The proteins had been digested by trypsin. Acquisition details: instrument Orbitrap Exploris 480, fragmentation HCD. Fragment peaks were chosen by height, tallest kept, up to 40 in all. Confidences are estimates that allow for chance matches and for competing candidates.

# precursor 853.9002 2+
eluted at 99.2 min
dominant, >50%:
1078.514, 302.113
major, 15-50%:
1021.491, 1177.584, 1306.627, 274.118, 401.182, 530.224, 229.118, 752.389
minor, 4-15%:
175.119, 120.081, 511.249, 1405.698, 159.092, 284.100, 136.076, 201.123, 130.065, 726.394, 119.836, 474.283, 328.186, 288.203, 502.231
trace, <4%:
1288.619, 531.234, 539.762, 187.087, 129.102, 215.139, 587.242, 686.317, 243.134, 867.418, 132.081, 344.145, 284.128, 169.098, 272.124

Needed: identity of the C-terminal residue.
The residue is arginine (R).

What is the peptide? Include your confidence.
DWVEVGPGDFMWLR
Match confidence: 99%

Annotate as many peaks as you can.
175.119 (y1), 288.203 (y2), 474.283 (y3), 752.389 (y5), 867.418 (y6), 1021.491 (y8), 511.249 (y8^2), 1078.514 (y9), 539.762 (y9^2), 1177.584 (y10), 1306.627 (y11), 1405.698 (y12), 302.113 (b2), 401.182 (b3), 530.224 (b4), 686.317 (b6), 1288.619 (y11-H2O), 284.100 (b2-H2O), 274.118 (a2), 502.231 (a4), 201.123 (int(VE-CO)), 229.118 (int(VE)), 328.186 (int(VEV)), 120.081 (imm(F)), 159.092 (imm(W))

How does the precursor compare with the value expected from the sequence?
Theory gives m/z 853.9034; the error is then -3.8 ppm.

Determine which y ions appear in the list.
y1, y2, y3, y5, y6, y8, y9, y10, y11 and y12.

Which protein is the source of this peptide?
Cupin type-2 domain-containing protein (Pden_3794, A1B8L6), residues 231 to 244.